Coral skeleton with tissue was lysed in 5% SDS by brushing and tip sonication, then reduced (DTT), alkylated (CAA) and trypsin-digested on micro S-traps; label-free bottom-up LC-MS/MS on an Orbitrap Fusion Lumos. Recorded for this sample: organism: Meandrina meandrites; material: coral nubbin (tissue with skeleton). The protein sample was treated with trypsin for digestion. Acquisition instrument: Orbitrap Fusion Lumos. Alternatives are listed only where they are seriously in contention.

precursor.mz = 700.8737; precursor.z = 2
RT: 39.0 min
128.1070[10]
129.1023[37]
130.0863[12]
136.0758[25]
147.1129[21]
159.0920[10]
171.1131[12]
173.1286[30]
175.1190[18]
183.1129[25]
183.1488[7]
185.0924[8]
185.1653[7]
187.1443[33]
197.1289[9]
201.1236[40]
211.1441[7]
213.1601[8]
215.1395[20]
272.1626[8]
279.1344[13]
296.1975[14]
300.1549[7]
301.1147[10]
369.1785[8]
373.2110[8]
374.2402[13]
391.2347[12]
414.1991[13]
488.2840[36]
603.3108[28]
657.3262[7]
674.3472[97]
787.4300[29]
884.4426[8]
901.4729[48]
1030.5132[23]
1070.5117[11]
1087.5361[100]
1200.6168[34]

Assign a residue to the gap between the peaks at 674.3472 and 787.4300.
The difference is 113.0828, which corresponds to leucine or isoleucine (L/I), residue mass 113.0841.

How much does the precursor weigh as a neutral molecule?
1399.733 Da [(m/z − 1.00728) × 2].

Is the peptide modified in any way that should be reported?
Negative.

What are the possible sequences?
VTLGENIADNGGLK 99%

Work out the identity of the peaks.
y1-H2O 129.1023, y1-NH3 130.0863, y1 147.1129, LG internal 171.1131, a2 173.1286, b2-H2O 183.1129, TL-CO internal 187.1443, TL-H2O internal 197.1289, b2 201.1236, TL internal 215.1395, TLG internal 272.1626, b3-H2O 296.1975, LGE internal 300.1549, GEN internal 301.1147, y4 374.2402, LGEN internal 414.1991, y5 488.2840, y6 603.3108, y7-NH3 657.3262, y7 674.3472, y8 787.4300, y9-NH3 884.4426, y9 901.4729, y10 1030.5132, y11-NH3 1070.5117, y11 1087.5361, y12 1200.6168

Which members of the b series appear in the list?
b2.

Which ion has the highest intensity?
m/z 1087.5361 is identified as y11, representing the last 11 residues (GENIADNGGLK), charge 1+.

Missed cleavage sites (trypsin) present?
Missed cleavages: none.